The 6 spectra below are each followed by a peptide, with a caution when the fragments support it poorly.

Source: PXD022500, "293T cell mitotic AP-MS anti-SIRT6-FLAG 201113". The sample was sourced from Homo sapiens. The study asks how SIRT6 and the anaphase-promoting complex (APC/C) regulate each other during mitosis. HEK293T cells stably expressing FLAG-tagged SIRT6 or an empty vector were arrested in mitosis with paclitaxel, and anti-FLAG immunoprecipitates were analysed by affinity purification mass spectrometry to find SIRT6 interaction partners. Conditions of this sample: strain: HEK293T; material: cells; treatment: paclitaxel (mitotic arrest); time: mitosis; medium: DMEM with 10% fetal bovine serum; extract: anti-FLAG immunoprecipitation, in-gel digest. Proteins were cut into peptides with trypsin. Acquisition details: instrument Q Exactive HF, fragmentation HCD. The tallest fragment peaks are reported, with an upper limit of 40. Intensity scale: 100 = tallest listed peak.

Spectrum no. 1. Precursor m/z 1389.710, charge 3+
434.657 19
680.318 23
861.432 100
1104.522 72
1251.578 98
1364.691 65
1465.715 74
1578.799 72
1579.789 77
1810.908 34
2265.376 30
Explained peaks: y8 = 861.432; y10 = 1104.522; y11 = 1251.578; y12 = 1364.691; y13 = 1465.715; y14 = 1578.799; b29-H2O²⁺ = 1579.789
Proposed peptide: QASLFPDEKEDNLLGTTC(cam)LIATAVITLFNEPSAEDSKK with an M+1 precursor (0.40); alternatively QASLFPDEKEDN(deam)LLGTTC(cam)LIATAVITLFNEPSAEDSKK (0.15); alternatively anything else (0.45)

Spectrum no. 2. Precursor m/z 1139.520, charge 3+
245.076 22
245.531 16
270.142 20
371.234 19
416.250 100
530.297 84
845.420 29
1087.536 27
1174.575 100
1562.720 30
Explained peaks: int DE = 245.076; y4 = 416.250; y5 = 530.297; y7 = 845.420; y9 = 1087.536; y10 = 1174.575
Proposed peptide: EIDESVC(cam)SESDVFSNTLDTLSEIEWNPATK with an M+1 precursor (0.55); alternatively anything else (0.45)

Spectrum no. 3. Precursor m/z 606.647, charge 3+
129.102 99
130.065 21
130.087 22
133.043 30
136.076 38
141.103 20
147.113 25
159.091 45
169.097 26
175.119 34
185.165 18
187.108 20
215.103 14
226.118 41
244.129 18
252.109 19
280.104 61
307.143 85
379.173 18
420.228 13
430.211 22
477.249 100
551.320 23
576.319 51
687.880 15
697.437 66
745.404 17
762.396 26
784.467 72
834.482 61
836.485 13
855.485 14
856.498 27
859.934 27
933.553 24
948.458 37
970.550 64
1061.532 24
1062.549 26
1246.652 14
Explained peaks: y1-H2O = 129.102; y1-NH3 = 130.087; imm C(cam) = 133.043; y1 = 147.113; imm W = 159.091; a2 = 187.108; b2 = 215.103; y2 = 307.143; y3 = 420.228; int VGLC(cam) = 430.211; y4 = 477.249; y5 = 576.319; y11²⁺ = 687.880; y6 = 762.396; y14²⁺ = 859.934; y8 = 948.458; y10 = 1246.652
Proposed peptide: VDDNKK(cam)LGEWVGLC(cam)K (0.60); alternatively VDDNK(cam)KLGEWVGLC(cam)K (0.15); alternatively anything else (0.25)

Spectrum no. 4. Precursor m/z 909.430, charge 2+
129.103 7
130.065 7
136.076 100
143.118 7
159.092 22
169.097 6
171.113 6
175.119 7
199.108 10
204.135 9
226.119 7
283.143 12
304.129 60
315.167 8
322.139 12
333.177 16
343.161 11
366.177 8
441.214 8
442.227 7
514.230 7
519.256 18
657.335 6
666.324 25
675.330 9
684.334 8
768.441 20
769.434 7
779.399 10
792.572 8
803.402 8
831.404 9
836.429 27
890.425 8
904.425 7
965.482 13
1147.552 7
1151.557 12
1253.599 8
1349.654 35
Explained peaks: y1-H2O = 129.103; imm Y = 136.076; int GL-CO = 143.118; imm W = 159.092; int GL = 171.113; int PT = 199.108; b3-H2O = 304.129; y2-H2O = 315.167; b3 = 322.139; y2 = 333.177; int PTWE = 514.230; y3 = 519.256; y4 = 666.324; y10²⁺ = 675.330; int PTWEGL = 684.334; y6 = 836.429; y8 = 1151.557; y10 = 1349.654
Proposed peptide: GTYFPTWEGLFWE(cam)K (0.50); alternatively GTYFPTWEGLFWEK(cam) (0.25); alternatively anything else (0.25)

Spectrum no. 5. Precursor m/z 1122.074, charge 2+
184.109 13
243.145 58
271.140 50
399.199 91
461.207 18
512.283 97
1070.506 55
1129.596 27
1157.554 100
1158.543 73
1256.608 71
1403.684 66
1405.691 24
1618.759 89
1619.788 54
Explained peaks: a2 = 243.145; b2 = 271.140; b3 = 399.199; b4 = 512.283; y9 = 1070.506; y11 = 1256.608; y12 = 1403.684; y14 = 1618.759
Proposed peptide: (cam)-NVQLLSQFVSPFTGC(cam)IYGR (0.40); alternatively anything else (0.60)

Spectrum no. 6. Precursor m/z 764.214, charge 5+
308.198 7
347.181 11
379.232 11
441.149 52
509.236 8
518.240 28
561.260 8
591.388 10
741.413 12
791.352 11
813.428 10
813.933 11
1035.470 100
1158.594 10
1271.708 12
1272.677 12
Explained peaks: int PLP = 308.198; int PPLA = 379.232; y8-H2O²⁺ = 509.236; y8²⁺ = 518.240; y4 = 561.260; int PPLALV = 591.388; b13²⁺ = 741.413; y6 = 791.352; y14²⁺ = 813.428; y14²⁺+i = 813.933; y8 = 1035.470; b10 = 1158.594; p³⁺ = 1272.677
Proposed peptide: IPSDLLDKEFLPILQEEPLPPLALVPFTEEEQR with an M+1 precursor (0.55); alternatively anything else (0.45)